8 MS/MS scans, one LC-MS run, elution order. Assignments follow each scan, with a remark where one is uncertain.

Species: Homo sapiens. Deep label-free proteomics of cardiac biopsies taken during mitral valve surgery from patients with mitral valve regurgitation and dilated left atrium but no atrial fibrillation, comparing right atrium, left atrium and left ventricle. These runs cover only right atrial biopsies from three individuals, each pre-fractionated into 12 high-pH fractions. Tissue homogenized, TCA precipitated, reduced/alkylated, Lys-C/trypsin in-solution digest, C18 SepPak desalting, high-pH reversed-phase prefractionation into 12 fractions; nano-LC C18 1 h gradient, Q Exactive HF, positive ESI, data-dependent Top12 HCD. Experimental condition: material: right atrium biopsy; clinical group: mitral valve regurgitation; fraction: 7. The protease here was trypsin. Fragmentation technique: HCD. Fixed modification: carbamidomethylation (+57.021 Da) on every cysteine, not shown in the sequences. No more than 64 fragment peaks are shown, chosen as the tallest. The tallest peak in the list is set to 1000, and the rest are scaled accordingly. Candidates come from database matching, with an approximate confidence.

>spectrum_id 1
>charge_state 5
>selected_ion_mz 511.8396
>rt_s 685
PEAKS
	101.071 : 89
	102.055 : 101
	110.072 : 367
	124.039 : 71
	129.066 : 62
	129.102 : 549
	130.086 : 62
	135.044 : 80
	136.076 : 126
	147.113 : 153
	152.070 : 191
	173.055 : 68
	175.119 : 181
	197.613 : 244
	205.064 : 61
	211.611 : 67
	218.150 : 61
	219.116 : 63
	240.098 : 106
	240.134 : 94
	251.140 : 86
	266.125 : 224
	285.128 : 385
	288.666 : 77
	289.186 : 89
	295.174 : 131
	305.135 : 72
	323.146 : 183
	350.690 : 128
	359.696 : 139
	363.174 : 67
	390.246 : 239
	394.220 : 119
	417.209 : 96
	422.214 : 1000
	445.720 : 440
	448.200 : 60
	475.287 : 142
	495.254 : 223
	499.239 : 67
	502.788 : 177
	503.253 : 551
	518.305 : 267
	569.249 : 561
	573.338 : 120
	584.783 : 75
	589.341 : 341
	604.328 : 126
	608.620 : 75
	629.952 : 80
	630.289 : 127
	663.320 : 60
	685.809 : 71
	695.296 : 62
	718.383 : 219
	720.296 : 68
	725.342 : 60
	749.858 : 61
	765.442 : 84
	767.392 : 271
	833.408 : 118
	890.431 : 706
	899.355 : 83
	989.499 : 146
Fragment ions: 101.071 = Imm-Q; 102.055 = Imm-E; 110.072 = Imm-H; 136.076 = Imm-Y; 173.055 = int. GD; 175.119 = y1; 211.611 = b4++; 240.134 = y6+++; 251.140 = y4-NH3++; 266.125 = b2; 285.128 = b5++; 295.174 = y5++; 305.135 = b3-H2O; 323.146 = b3; 350.690 = y6-H2O++; 359.696 = y6++; 363.174 = b7++; 390.246 = y3; 394.220 = a4; 417.209 = y7++; 422.214 = b4; 445.720 = y8++; 495.254 = y9++; 518.305 = y4; 569.249 = b5; 589.341 = y5; 629.952 = y17+++; 630.289 = y17+++ M+1; 718.383 = y6; 725.342 = b7; 833.408 = y7; 890.431 = y8; 989.499 = y9
Candidate: HQGVM(+15.99)VGM(+31.99)GQKDSYVGDEAQSKR (confidence 0.80)

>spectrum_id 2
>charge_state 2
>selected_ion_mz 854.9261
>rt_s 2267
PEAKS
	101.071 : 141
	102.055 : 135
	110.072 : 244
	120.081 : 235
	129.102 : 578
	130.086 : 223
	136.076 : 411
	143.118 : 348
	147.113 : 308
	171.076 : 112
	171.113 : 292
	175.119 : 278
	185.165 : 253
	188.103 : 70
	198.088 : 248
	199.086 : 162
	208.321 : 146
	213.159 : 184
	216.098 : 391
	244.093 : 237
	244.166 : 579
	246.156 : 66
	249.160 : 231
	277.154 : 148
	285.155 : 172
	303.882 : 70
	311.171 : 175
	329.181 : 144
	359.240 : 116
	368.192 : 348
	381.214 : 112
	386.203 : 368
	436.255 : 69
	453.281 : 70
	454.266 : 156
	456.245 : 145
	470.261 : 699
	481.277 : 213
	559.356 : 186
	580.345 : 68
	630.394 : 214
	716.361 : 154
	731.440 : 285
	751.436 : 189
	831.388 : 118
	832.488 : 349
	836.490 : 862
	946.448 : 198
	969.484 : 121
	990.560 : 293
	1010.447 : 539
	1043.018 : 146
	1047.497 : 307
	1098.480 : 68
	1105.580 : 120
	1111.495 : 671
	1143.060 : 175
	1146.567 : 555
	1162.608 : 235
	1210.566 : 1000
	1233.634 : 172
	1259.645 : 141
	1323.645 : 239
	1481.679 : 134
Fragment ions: 102.055 = Imm-E; 129.102 = y1-H2O; 130.086 = y1-NH3; 136.076 = Imm-Y; 143.118 = a2; 147.113 = y1; 171.113 = b2; 244.166 = y2; 285.155 = b3; 311.171 = int. INT-H2O; 329.181 = int. INT; 368.192 = b4-H2O; 386.203 = b4; 470.261 = y4; 481.277 = b5-H2O; 580.345 = b6-H2O; 1010.447 = y8; 1111.495 = y9; 1210.566 = y10; 1323.645 = y11
Candidate: GINTLVTYDM(+31.99)VPEPK (confidence 0.90)
Molecular formula: C75H121N17O26S
Bond coverage: 9 of 14
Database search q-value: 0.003

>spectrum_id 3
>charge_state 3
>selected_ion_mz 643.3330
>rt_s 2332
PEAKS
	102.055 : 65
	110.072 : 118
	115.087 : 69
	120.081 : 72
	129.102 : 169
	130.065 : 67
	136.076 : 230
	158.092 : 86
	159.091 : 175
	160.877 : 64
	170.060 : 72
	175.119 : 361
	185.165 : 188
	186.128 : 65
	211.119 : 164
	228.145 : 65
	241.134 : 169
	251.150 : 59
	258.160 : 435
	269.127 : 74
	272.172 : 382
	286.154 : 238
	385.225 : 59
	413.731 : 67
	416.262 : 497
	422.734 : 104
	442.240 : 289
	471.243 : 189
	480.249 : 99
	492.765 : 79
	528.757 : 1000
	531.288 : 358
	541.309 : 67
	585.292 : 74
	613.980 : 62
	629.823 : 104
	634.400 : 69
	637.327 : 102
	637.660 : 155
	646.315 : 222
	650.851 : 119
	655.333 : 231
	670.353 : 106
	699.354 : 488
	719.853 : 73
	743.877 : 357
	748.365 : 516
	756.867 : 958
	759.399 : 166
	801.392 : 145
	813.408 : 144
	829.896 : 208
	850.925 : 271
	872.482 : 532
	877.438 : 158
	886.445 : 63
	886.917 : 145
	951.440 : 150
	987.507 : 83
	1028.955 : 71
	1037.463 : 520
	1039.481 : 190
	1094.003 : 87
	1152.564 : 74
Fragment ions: 102.055 = Imm-E; 158.092 = y1-NH3; 175.119 = y1; 211.119 = b2-NH3; 228.145 = b2; 286.154 = y2-NH3; 413.731 = b7++; 416.262 = y3; 442.240 = b4; 471.243 = b8++; 528.757 = b9++; 531.288 = y4; 541.309 = b5; 629.823 = y10++; 637.327 = prec-H2O+++; 637.660 = prec-NH3+++; 646.315 = y5; 670.353 = b6; 699.354 = b12++; 743.877 = y12++; 756.867 = b13++; 759.399 = y6; 801.392 = y13++; 813.408 = b14++; 850.925 = y14++; 872.482 = y7; 877.438 = b15++; 987.507 = y8; 1039.481 = b9-NH3; 1152.564 = b10-NH3
Candidate: ARVDVERDN(+0.98)LLDDLQR (confidence 0.99)
Molecular formula: C79H134N26O30
Bond coverage: 14 of 15
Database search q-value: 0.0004

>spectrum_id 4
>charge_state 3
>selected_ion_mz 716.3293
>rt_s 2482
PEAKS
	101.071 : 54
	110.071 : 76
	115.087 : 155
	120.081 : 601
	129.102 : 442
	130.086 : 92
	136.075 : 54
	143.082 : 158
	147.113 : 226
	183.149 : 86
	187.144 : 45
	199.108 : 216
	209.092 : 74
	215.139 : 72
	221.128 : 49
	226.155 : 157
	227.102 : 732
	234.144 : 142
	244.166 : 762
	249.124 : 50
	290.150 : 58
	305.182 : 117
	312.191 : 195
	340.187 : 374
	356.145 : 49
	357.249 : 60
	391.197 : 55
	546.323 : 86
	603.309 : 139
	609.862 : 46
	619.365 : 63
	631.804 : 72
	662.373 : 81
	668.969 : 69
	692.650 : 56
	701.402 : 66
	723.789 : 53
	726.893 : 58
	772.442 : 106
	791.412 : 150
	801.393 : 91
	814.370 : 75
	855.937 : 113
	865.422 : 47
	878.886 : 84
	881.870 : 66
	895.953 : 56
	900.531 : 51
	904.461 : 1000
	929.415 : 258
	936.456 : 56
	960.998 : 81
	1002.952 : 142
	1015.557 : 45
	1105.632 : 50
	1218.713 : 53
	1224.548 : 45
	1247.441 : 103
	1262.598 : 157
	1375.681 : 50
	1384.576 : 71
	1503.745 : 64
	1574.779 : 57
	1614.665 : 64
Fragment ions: 101.071 = Imm-Q; 115.087 = a2; 120.081 = Imm-F; 129.102 = y1-H2O; 130.086 = y1-NH3; 143.082 = b2; 147.113 = y1; 226.155 = y2-H2O; 244.166 = y2; 290.150 = b3; 357.249 = y3; 391.197 = b4; 668.969 = y17+++; 692.650 = y18+++; 701.402 = y6; 723.789 = b13++; 772.442 = y7; 878.886 = y15++; 900.531 = y8; 929.415 = y16++; 1002.952 = y17++; 1015.557 = y9; 1247.441 = b11
Candidate: AAFTECCQAADKAACLLPK, carrying a sodium ion in place of a proton (+21.982 Da) at an undetermined site (confidence 0.90)

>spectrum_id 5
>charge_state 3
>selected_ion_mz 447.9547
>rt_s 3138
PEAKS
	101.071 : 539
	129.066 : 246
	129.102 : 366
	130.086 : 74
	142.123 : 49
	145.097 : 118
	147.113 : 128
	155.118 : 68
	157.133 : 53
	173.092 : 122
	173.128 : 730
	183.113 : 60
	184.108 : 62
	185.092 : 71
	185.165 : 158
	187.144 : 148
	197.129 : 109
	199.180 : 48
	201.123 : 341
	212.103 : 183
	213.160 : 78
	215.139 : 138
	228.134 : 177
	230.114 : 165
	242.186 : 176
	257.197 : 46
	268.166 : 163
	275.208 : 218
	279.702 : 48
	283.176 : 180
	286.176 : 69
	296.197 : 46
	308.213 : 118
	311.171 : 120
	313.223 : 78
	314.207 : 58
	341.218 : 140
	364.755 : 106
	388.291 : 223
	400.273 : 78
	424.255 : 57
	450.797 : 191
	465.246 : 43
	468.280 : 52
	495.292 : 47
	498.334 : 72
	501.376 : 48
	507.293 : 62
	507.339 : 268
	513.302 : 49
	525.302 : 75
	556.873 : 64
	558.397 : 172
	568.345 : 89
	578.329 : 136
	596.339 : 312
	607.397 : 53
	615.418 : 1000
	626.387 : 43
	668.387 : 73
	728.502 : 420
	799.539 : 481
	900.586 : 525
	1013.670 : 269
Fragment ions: 101.071 = a2; 129.066 = b2; 129.102 = y1-H2O; 130.086 = y1-NH3; 145.097 = int. AT-CO; 147.113 = y1; 173.092 = int. AT; 173.128 = int. TV-CO; 183.113 = int. TV-H2O; 185.165 = int. VL-CO; 187.144 = int. LT-CO; 197.129 = int. LT-H2O; 201.123 = int. TV; 212.103 = b3-H2O; 213.160 = int. VL; 215.139 = int. LT; 228.134 = int. LGG; 230.114 = b3; 242.186 = int. LK; 257.197 = y2-H2O; 268.166 = int. LTA-H2O; 275.208 = y2; 279.702 = y5++; 286.176 = int. LTA; 296.197 = int. TVL-H2O; 308.213 = y6++; 311.171 = b4-H2O; 314.207 = int. TVL; 341.218 = int. LGGI; 364.755 = y7++; 388.291 = y3; 400.273 = y8++; 424.255 = b5-H2O; 450.797 = y9++; 498.334 = y10-H2O++; 501.376 = y4; 507.339 = y10++; 525.302 = b6-H2O; 556.873 = y11++; 558.397 = y5; 596.339 = b7-H2O; 607.397 = y12++; 615.418 = y6; 728.502 = y7; 799.539 = y8; 900.586 = y9; 1013.670 = y10
Candidate: GATVLTALGGILKK (confidence 0.99)
Molecular formula: C61H112N16O17
Bond coverage: 12 of 13
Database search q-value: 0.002
Termini: one end was not made by the enzyme

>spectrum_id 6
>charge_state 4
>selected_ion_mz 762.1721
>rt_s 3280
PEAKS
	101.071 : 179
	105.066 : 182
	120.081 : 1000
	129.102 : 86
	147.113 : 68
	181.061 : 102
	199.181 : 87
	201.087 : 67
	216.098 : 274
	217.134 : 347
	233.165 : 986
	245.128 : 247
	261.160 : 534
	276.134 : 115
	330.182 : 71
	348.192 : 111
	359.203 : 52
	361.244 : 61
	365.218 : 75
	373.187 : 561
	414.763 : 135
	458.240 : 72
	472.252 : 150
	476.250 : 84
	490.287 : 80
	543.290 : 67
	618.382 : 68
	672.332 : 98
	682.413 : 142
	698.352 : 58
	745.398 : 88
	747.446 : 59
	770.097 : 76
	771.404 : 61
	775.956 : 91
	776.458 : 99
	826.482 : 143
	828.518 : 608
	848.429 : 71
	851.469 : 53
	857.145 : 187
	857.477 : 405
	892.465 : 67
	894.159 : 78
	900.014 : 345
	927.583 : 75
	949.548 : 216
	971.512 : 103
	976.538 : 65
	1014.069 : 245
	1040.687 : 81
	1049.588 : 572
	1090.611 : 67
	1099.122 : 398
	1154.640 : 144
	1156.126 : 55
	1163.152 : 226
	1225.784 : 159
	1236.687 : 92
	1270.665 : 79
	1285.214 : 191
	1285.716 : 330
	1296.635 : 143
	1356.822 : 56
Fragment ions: 101.071 = Imm-Q; 120.081 = Imm-F; 129.102 = y1-H2O; 147.113 = y1; 201.087 = int. AE; 216.098 = int. SQ; 217.134 = int. PF-CO; 233.165 = a2; 245.128 = int. PF; 261.160 = b2; 276.134 = int. FQ; 330.182 = b3-H2O; 348.192 = b3; 361.244 = y3; 373.187 = int. QPF; 414.763 = y7++; 458.240 = b4-H2O; 472.252 = int. PFQV; 476.250 = b4; 490.287 = y4; 543.290 = int. PFQVA; 618.382 = y5; 672.332 = int. PFQVAE; 682.413 = int. PLKETI; 747.446 = y13++; 775.956 = y14++; 776.458 = y14++ M+1; 826.482 = y15++; 828.518 = y7; 848.429 = b7; 857.145 = y23+++; 857.477 = y23+++ M+1; 900.014 = y16++; 927.583 = y8; 949.548 = y17++; 1014.069 = y18++; 1049.588 = y19++; 1090.611 = y20-NH3++; 1099.122 = y20++; 1154.640 = y21-NH3++; 1163.152 = y21++; 1225.784 = y11; 1236.687 = y22++; 1285.214 = y23++; 1285.716 = y23++ M+1; 1356.822 = y12
Candidate: FLSQPFQVAEVFTGHMGKLVPLKETIK at M+1 (confidence 0.99)
Molecular formula: C143H226N34O37S
Bond coverage: 21 of 26
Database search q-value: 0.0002

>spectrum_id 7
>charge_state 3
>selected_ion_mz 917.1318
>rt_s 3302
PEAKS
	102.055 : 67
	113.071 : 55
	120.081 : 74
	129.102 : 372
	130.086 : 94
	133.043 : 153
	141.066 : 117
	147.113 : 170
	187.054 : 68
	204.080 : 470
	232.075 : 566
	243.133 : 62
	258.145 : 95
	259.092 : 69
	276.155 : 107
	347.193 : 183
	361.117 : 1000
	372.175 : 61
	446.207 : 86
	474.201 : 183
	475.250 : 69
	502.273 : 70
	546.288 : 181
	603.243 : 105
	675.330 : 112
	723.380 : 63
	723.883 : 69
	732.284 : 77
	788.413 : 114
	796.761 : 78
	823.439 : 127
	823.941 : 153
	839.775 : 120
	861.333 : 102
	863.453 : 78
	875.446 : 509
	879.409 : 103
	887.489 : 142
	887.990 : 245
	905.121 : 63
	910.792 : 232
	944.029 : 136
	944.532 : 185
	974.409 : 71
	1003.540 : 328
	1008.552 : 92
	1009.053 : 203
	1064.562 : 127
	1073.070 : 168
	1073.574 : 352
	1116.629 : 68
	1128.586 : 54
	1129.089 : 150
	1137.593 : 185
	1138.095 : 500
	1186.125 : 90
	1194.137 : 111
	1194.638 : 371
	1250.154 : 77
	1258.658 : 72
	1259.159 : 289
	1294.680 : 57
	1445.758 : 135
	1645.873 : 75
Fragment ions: 102.055 = Imm-E; 129.102 = y1-H2O; 130.086 = y1-NH3; 133.043 = a1; 147.113 = y1; 204.080 = a2; 232.075 = b2; 243.133 = int. EL; 258.145 = y2-H2O; 259.092 = int. EE; 276.155 = y2; 347.193 = y3; 361.117 = b3; 372.175 = int. ELE; 446.207 = a4; 474.201 = b4; 475.250 = y4; 502.273 = y9++; 546.288 = y5; 603.243 = b5; 675.330 = y6; 723.380 = y13++; 723.883 = y13++ M+1; 732.284 = b6; 788.413 = y7; 823.439 = y15++; 823.941 = y15++ M+1; 861.333 = b7; 875.446 = y8; 887.489 = y16++; 887.990 = y16++ M+1; 910.792 = prec-NH3+++; 944.029 = y17++; 944.532 = y17++ M+1; 974.409 = b8; 1003.540 = y9; 1008.552 = y18++; 1009.053 = y18++ M+1; 1064.562 = y19-NH3++; 1073.070 = y19++; 1073.574 = y19++ M+1; 1116.629 = y10; 1128.586 = y20-H2O++; 1129.089 = y20-NH3++; 1137.593 = y20++; 1138.095 = y20++ M+1; 1194.137 = y21++; 1194.638 = y21++ M+1; 1250.154 = y22-NH3++; 1258.658 = y22++; 1259.159 = y22++ M+1; 1445.758 = y13; 1645.873 = y15
Candidate: CAELEEELKTVTNNLKSLEAQAEK at M+2 (confidence 0.99)
Molecular formula: C115H195N31O44S
Bond coverage: 19 of 23
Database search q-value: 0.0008

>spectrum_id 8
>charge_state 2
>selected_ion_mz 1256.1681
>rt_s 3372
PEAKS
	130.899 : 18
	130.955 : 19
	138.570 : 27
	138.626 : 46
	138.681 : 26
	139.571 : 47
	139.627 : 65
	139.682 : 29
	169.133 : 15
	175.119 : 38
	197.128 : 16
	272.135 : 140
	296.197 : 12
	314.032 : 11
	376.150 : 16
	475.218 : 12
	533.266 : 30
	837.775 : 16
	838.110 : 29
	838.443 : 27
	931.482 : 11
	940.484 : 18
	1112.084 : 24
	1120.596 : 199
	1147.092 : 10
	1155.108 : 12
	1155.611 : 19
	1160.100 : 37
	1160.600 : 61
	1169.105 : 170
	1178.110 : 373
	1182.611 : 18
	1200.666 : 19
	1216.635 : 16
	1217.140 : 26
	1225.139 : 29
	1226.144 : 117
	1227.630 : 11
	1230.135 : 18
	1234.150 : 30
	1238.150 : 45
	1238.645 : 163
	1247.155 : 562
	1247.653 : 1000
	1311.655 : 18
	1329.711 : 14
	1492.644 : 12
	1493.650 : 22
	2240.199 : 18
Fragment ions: 175.119 = y1; 272.135 = b2; 533.266 = y4; 931.482 = y8; 940.484 = b8; 1112.084 = y19-NH3++; 1120.596 = y19++; 1160.100 = b20-H2O++; 1160.600 = b20-NH3++; 1169.105 = b20++; 1178.110 = y20++; 1182.611 = b10; 1200.666 = y10; 1247.155 = prec-H2O++; 1247.653 = prec-NH3++; 1311.655 = b11; 1329.711 = y11; 2240.199 = y19
Candidate: RN(+0.98)NLLQAELEELRAVVEQTER (confidence 0.75)